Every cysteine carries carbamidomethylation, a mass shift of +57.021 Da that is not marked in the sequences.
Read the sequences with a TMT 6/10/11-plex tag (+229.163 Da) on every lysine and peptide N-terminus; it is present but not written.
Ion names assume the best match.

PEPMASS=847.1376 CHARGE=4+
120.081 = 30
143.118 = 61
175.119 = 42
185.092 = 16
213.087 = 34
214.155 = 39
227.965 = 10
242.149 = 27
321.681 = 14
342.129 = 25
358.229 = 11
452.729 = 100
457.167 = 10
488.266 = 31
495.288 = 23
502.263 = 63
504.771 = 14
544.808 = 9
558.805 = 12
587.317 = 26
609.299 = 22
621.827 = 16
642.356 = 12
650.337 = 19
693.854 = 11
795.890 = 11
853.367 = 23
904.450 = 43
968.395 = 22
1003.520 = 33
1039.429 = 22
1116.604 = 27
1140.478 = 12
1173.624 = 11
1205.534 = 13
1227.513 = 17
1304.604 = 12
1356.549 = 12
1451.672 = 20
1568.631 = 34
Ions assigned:
| m/z | ion |
|---|---|
| 175.119 | y1 +R |
| 609.299 | y5 |
| 853.367 | y7 +ED |
| 968.395 | y8 +D |
| 1039.429 | y9 +A |
| 1140.478 | y10 +T |
| 1227.513 | y11 +S |
| 1356.549 | y12 +E |
| 1568.631 | y14 +PD |
| 358.229 | b1 +Q |
| 495.288 | b2 +H |
| 642.356 | b3 +F |
| 321.681 | b3(2+) |
| 904.450 | b5 +FD |
| 452.729 | b5(2+) |
| 1003.520 | b6 +V |
| 502.263 | b6(2+) |
| 1116.604 | b7 +L |
| 558.805 | b7(2+) |
| 1173.624 | b8 +G |
| 587.317 | b8(2+) |
| 795.890 | b13(2+) |
| 621.827 | b9-H2O(2+) |
| 650.337 | b10-H2O(2+) |
| 693.854 | b11-H2O(2+) |
| 185.092 | internal PD-CO |
| 213.087 | internal PD |
| 342.129 | internal PDE |
| 120.081 | F immonium |
Peptide: QHFFDVLGSGSADQVPDESTADEDSAFER, 0.99
Modifications: only the fixed ones; Bonds covered: 17 of 28; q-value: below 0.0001; From protein: Gelsolin (Gel, Q07171); Organism: Drosophila melanogaster; Observed mass: 3384.521 Da; Stretches of unproven order: F4-D5, S9-D13, Q14-V15, P16-D17, E23-D24, S25-E28

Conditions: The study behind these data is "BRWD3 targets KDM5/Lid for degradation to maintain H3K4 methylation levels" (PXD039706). In terms of species, the sample is from Drosophila melanogaster. Conditions of this sample: material: embryos; time: 18-24 h after egg laying; extract: anti-HA immunoprecipitation; mixed conditions: BRWD3-HA IP and Oregon-R control IP, 3 replicates each. Digestion of the proteins employed trypsin. Note that the data were acquired on Orbitrap Fusion with HCD fragmentation.